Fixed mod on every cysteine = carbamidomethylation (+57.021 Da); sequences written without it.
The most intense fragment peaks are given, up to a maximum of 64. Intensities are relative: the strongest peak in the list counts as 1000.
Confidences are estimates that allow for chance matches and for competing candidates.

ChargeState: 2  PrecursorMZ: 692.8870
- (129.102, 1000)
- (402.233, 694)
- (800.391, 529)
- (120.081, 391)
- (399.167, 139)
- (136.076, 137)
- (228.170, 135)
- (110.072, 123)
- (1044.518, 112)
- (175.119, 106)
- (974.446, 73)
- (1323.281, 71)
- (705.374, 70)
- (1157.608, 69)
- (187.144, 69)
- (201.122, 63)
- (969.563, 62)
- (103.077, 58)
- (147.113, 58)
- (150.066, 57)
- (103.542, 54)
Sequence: VKIMLPWDPTGK
Confidence in the match: 90%
Competing matches: nothing close
Mods: none
Formula: C65H105N15O16S
Error: +0.7 ppm
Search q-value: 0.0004
Protein: Small ribosomal subunit protein uS3 (RPS3, P23396)
Location: 186-197
Taxon: Homo sapiens
Neutral mass: 1383.759 Da
Order taken from the database: V1-K2, M4-L5, P6-D8, P9-G11
Assignments: y1-H2O = 129.102; y1 = 147.113; b2 = 228.170; internal PWD = 399.167; y4 = 402.233; y7 = 800.391; y9 = 1044.518; y10 = 1157.608

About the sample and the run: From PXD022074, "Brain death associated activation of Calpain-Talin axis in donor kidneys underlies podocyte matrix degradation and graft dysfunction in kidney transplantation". The sample is from Homo sapiens. Sample details: run type: fraction series; material: kidney cortex biopsy, pooled; fraction: gel slice 17. The digestion used trypsin. The mass spectrometer was Q Exactive HF.